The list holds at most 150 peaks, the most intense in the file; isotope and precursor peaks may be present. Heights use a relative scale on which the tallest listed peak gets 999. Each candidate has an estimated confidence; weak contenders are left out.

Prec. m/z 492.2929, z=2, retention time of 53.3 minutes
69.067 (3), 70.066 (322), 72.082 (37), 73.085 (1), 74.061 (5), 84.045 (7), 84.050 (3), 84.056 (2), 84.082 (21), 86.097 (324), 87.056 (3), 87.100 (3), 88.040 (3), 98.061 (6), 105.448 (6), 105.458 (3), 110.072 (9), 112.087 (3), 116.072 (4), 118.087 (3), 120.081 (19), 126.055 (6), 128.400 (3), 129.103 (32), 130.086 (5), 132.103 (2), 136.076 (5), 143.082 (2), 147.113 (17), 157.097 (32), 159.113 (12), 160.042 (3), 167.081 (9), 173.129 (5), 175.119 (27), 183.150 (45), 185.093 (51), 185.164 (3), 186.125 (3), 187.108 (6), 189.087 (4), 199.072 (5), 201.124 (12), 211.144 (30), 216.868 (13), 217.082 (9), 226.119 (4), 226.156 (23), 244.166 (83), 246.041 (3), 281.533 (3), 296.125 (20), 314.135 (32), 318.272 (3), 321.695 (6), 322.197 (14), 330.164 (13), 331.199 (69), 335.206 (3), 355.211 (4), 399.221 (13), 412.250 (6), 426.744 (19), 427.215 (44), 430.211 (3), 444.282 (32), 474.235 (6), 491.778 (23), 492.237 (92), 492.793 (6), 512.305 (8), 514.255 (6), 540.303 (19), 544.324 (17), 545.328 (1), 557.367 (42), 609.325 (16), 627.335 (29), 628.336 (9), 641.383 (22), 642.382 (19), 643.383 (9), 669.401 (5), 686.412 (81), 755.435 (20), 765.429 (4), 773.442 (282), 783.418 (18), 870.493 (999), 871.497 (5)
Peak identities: 147.113 = y1 +K | 244.166 = y2 +P | 331.199 = y3 +S | 444.282 = y4 +I | 557.367 = y5 +I | 686.412 = y6 +E | 773.442 = y7 +S | 870.493 = y8 +P | 211.144 = b2 +IP | 427.215 = b4 +SE | 540.303 = b5 +I | 129.103 = y1-H2O | 130.086 = y1-NH3 | 226.156 = y2-H2O | 755.435 = y7-H2O | 426.744 = y8-H2O++ | 183.150 = a2 | 399.221 = a4 | 512.305 = a5 | 157.097 = internal PS-CO | 167.081 = internal PS-H2O | 173.129 = internal IS-CO | 185.093 = internal PS | 189.087 = internal SE-CO | 199.072 = internal SE-H2O | 201.124 = internal IS | 217.082 = internal SE | 296.125 = internal PSE-H2O | 314.135 = internal PSE | 330.164 = internal SEI | 627.335 = internal PSEIIS | 70.066 = immonium P | 84.045 = immonium E-H2O | 84.082 = immonium K-NH3 | 86.097 = immonium L/I | 87.100 = immonium L/I 13C | 628.336 = internal PSEIIS 13C | 871.497 = y8 13C
Best match: IPSEIISPK
Posterior probability: 99%
Modified residues: none | Monoisotopic mass: 982.5699 Da | Error: +1.4 ppm | Matched intensity: 85% | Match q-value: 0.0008 | Organism: Homo sapiens | Precursor neutral mass: 982.571 Da | Order not fixed by the main ion series: none

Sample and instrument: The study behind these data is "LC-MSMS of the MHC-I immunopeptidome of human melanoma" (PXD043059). The sample is from Homo sapiens. A protease was not used on the sample before the peptides were measured. Measurements were performed with orbitrap as the instrument.